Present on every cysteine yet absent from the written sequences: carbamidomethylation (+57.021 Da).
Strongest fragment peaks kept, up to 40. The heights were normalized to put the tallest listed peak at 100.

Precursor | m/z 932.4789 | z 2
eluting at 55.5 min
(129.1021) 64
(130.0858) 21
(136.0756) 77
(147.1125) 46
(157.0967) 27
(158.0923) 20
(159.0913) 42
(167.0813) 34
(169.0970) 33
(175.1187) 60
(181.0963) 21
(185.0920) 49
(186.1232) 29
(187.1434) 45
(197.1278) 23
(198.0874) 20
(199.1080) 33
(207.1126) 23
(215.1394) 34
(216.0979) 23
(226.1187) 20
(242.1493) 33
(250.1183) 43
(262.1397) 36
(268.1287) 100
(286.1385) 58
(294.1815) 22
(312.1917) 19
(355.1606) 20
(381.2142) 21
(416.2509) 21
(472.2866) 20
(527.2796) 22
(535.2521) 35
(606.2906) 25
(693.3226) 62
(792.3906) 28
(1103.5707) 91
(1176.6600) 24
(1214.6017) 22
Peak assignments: 147.1125 (y1 +K); 262.1397 (y2 +D); 535.2521 (y4 +SW); 606.2906 (y5 +A); 693.3226 (y6 +S); 792.3906 (y7 +V); 1103.5707 (y10 +PTI); 129.1021 (y1-18); 130.0858 (y1-17); 1214.6017 (y11-17); 207.1126 (a2); 268.1287 (internal-PST-18); 286.1385 (internal-PST); 294.1815 (internal-PTI-18); 312.1917 (internal-PTI); 527.2796 (internal-PSTLQ); 159.0913 (imm W)
Best match: FSPSTLQPTIVSASWDK (90%)
Molecular formula: C85H130N20O27
Matched intensity: 50%
Order not fixed by the main ion series: F1-Q7, P8-I10, S14-W15

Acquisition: The digestion used trypsin. How were the ions fragmented? By HCD.